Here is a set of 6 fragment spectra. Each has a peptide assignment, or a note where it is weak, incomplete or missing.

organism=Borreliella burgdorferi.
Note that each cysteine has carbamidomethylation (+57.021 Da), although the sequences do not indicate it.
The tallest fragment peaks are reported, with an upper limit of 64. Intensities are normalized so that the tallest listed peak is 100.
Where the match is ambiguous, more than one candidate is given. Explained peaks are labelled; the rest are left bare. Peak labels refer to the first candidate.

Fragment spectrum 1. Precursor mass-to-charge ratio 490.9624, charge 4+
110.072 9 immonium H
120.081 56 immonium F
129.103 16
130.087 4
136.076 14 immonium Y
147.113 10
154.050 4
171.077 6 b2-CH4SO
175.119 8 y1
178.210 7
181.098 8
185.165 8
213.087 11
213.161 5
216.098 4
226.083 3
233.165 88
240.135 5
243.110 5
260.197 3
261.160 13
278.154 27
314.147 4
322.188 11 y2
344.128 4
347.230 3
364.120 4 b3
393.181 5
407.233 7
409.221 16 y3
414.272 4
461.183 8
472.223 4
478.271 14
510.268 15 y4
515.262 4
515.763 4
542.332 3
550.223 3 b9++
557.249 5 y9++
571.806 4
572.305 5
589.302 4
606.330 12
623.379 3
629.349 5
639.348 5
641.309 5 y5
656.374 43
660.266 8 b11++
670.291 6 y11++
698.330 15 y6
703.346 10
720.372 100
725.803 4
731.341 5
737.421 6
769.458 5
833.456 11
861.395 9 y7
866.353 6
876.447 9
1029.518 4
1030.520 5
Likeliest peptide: SM(+15.99)EKEPEDHYGMTSFR via the M+1 peak
Assignment confidence: very high
Alternative assignments: nothing close
Theoretical neutral mass: 1958.8139 Da
Backbone bonds with an ion: 10 of 15
Measured neutral mass: 1959.820 Da (M+1 peak)

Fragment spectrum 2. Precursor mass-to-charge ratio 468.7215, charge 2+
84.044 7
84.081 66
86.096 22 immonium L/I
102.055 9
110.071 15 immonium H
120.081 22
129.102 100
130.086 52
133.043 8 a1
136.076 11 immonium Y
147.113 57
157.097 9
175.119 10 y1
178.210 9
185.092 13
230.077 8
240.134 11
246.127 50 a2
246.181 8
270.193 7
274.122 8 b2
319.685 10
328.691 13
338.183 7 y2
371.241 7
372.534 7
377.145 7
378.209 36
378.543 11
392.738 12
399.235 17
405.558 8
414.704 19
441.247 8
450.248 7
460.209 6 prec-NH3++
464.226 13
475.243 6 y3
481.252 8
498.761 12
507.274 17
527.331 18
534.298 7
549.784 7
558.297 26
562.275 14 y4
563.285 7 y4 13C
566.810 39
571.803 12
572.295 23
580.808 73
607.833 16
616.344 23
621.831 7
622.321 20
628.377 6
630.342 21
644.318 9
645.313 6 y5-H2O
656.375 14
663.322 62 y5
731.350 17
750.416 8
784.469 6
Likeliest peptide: CLTSHYR
Assignment confidence: very high
Alternative assignments: nothing close
Theoretical neutral mass: 935.4283 Da
Backbone bonds with an ion: 5 of 6
Measured neutral mass: 935.428 Da

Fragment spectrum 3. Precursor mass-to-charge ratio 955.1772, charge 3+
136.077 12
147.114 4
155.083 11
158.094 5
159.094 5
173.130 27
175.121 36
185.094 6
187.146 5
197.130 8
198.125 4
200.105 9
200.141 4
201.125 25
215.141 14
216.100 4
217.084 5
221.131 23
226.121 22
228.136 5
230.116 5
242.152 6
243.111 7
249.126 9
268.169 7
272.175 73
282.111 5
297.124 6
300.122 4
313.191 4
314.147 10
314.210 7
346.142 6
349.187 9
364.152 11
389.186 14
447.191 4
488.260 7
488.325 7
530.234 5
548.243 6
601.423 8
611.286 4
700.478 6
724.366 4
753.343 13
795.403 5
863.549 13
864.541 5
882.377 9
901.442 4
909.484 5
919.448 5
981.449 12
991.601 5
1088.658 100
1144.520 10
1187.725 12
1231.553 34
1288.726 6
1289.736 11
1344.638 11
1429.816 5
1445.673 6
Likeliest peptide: none found
Measured neutral mass: 2862.510 Da

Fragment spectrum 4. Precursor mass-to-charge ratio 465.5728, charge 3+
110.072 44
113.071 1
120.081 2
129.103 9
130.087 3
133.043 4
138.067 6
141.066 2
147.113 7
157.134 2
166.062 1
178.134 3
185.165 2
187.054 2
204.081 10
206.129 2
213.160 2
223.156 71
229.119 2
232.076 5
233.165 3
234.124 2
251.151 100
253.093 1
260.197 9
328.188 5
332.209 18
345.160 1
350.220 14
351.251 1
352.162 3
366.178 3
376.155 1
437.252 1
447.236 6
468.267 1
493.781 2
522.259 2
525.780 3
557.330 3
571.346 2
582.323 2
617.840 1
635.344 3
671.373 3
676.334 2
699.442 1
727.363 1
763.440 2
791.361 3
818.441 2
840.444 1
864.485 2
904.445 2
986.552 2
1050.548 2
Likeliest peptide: unidentified
Measured neutral mass: 1393.697 Da

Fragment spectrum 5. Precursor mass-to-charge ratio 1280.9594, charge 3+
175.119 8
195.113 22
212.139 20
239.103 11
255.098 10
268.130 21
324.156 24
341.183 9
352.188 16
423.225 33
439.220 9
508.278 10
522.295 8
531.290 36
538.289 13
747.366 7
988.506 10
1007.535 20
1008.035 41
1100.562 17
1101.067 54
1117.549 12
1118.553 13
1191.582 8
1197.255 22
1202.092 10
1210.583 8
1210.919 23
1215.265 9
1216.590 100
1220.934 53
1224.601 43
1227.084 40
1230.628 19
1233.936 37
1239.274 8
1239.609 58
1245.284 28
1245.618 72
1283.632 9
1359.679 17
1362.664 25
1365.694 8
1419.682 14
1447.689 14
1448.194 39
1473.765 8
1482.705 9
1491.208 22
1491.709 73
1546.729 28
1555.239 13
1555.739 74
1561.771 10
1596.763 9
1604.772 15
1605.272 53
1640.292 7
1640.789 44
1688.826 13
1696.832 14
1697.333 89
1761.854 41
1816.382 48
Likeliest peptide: unknown
Measured neutral mass: 3839.856 Da

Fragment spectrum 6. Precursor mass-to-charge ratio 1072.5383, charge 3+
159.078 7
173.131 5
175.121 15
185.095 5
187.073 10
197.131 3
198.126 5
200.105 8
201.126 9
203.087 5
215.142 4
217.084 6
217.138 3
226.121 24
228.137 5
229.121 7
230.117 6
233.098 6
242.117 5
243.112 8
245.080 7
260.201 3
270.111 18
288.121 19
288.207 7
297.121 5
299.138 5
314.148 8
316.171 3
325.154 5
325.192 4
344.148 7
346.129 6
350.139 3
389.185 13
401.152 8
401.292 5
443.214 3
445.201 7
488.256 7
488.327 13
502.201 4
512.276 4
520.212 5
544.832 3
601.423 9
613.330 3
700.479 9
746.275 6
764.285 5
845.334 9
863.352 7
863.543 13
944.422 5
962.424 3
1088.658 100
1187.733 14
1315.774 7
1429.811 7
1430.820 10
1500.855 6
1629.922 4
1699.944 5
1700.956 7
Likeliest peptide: no reliable match
Measured neutral mass: 3214.593 Da